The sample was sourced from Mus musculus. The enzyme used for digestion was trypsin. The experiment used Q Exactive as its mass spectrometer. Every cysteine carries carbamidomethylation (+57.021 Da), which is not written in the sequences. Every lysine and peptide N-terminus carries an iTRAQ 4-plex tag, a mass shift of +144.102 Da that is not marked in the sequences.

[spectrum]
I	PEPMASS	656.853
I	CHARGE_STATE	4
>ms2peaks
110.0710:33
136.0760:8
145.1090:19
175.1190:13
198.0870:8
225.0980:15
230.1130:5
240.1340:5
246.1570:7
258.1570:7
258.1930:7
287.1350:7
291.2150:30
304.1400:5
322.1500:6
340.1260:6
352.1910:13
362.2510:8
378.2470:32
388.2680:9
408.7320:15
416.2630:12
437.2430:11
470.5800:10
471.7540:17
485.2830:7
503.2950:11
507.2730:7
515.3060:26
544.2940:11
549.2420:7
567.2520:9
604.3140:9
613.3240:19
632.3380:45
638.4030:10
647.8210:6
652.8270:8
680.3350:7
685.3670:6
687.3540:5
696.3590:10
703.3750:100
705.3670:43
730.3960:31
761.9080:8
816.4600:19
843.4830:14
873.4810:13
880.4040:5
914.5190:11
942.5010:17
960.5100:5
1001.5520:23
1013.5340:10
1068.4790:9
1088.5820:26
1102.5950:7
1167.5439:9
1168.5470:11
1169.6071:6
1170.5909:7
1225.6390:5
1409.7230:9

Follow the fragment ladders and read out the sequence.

With m/z 656.853 and charge 4+, the precursor has a neutral mass of 2623.383 Da.

y ions read from the C-terminal end; the starting point is water plus a proton (19.018):
y1 291.2150: +272.1972 = K(+144.10)
y2 378.2470: +87.0320 = S
y3 515.3060: +137.0590 = H
y5 730.3960: +215.0900 = a gap that could be N + T, or Q + S
y6 843.4830: +113.0870 = L/I
y7 914.5190: +71.0360 = A
y8 1001.5520: +87.0330 = S
y9 1088.5820: +87.0300 = S
y10 1225.6390: +137.0570 = H
y12 1409.7230: +184.0840 = a gap that could be P + S
Last y ion to MH+: 1214.67 = a stretch of undetermined residues

Take a proton (1.007) as the start and read the b series from the N-terminus:
b1 258.1930: +257.1857 = L/I with the terminal +144.10
b3 416.2630: +158.0700 = a gap that could be A + S, or G + T
b4 503.2950: +87.0320 = S
b5 632.3380: +129.0430 = E
b6 703.3750: +71.0370 = A
b7 816.4600: +113.0850 = L/I
b8 873.4810: +57.0210 = G
b9 960.5100: +87.0290 = S
b11 1102.5950: +142.0850 = a gap consistent with A + A

Joining the ladders at b 1102.5950 and y 1409.7230: 113.08 = L/I

What the steps support is L<158.0700>SEALGS<142.0850>L<184.0840>HSSAL<215.0900>HSK; they leave the rest open. I and L are not distinguished.

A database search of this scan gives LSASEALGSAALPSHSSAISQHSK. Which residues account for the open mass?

158.0700 Da is SA, whose residues add up to 158.069.
142.0850 Da is AA, whose residues add up to 142.074.
184.0840 Da is PS, whose residues add up to 184.085.
215.0900 Da is SQ, whose residues add up to 215.091.
Whole peptide: calculated 2623.381 Da, measured 2623.383.

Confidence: very high
Matched peaks:
mz,ion
110.0710,imm(H)
145.1090,cleaved tag
225.0980,SH internal
230.1130,SAA internal
258.1570,y3++
258.1930,b1
287.1350,GSAA internal
291.2150,y1
304.1400,PSH-H2O internal
322.1500,PSH internal
378.2470,y2
388.2680,a3
416.2630,b3
470.5800,y12+++
485.2830,b4-H2O
503.2950,b4
515.3060,y3
567.2520,PSHSSA internal
604.3140,y10-H2O++
613.3240,y10++
632.3380,b5
685.3670,b6-H2O
696.3590,y12-H2O++
703.3750,b6
705.3670,y12++
730.3960,y5
761.9080,y13++
816.4600,b7
843.4830,y6
873.4810,b8
914.5190,y7
942.5010,b9-H2O
960.5100,b9
1001.5520,y8
1013.5340,b10-H2O
1088.5820,y9
1102.5950,b11
1225.6390,y10
1409.7230,y12